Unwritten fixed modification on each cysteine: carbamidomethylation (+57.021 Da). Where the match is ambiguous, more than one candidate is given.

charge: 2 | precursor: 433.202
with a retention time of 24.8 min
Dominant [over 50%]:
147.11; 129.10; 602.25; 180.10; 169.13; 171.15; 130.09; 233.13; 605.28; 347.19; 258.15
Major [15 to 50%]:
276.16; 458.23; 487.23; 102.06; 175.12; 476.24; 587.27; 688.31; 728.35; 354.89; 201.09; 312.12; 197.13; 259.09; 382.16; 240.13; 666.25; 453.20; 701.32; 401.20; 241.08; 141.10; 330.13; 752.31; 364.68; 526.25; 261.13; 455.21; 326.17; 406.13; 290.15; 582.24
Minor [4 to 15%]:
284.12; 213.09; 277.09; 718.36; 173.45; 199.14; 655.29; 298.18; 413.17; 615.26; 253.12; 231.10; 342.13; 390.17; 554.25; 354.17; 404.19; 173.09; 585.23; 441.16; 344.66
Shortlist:
1. M[Oxidation]IEEAEK | 80%
2. LM[Oxidation]EEAEK | 15%
Different peptides fit this precursor.
Neutral mass: 864.389 Da
Interpreted peaks (first sequence): 102.06 = immonium E; 129.10 = y1-H2O; 130.09 = y1-NH3; 147.11 = y1; 197.13 = b2-CH4SO; 233.13 = a2; 258.15 = y2-H2O; 261.13 = b2; 276.16 = y2; 312.12 = int EEA-H2O; 326.17 = b3-CH4SO; 330.13 = int EEA; 347.19 = y3; 390.17 = b3; 401.20 = parent-CH4SO(2+); 455.21 = b4-CH4SO; 458.23 = y4-H2O; 476.24 = y4; 526.25 = b5-CH4SO; 587.27 = y5-H2O; 605.28 = y5; 655.29 = b6-CH4SO; 718.36 = y6

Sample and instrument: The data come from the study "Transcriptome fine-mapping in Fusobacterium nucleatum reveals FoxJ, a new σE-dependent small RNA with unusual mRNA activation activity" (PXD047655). The sample was sourced from Fusobacterium nucleatum subsp. nucleatum ATCC 23726. Conditions of this sample: strain: ATCC 23726; material: cells; genome: NZ_CP028109.1. Protease: trypsin. Acquired on Orbitrap Fusion with HCD.